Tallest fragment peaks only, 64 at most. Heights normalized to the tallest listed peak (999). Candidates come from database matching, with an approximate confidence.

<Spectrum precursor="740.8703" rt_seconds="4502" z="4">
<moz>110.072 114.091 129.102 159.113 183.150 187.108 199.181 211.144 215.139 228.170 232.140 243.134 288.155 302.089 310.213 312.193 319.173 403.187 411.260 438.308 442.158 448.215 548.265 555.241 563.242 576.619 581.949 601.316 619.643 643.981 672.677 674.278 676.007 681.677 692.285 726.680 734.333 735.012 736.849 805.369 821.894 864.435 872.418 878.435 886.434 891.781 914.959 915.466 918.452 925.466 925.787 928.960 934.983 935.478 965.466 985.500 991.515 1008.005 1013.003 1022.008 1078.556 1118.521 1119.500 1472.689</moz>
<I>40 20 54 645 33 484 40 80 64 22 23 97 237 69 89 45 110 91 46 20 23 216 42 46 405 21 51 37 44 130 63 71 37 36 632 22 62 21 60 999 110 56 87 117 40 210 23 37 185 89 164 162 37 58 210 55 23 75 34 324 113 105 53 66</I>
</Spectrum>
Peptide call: SVTPLVKPHNFMHPDDNLILEDESGR
Match probability: 90%
Not ruled out: none
Chemical formula: C129H202N36O42S
Precursor error: +0.8 ppm
Share of listed intensity explained: 78%
Cleavages seen: 12 of 25
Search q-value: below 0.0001
Neutral mass: 2959.452 Da
Order taken from the database: S1-V2, P4-K7, P8-H13, P14-N17, G25-R26
Ion assignments:
* 110.07 = imm(H)
* 159.11 = a2
* 183.15 = PL-CO internal
* 187.11 = b2
* 211.14 = PL internal
* 215.14 = LE-CO internal
* 228.17 = VK internal
* 232.14 = y2
* 243.13 = LE internal
* 288.16 = b3
* 310.21 = PLV internal
* 312.19 = TPL internal
* 319.17 = y3
* 403.19 = y7^2
* 411.26 = VTPL internal
* 438.31 = PLVK internal
* 442.16 = PDDN internal
* 448.22 = y4
* 555.24 = PDDNL internal
* 563.24 = y5
* 643.98 = b17^3
* 674.28 = y6-H2O
* 681.68 = b18^3
* 692.29 = y6
* 736.85 = y13^2
* 805.37 = y7
* 891.78 = y23^3
* 918.45 = y8
* 925.47 = y24^3
* 965.47 = b17^2
* 1013.00 = b18-H2O^2
* 1022.01 = b18^2
* 1078.56 = b19^2
* 1118.52 = y19^2
* 1472.69 = y13

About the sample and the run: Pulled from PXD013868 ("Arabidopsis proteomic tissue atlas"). Taxonomy: Arabidopsis thaliana. Protease: trypsin. Spectra were acquired by HCD fragmentation; the instrument was Q Exactive HF.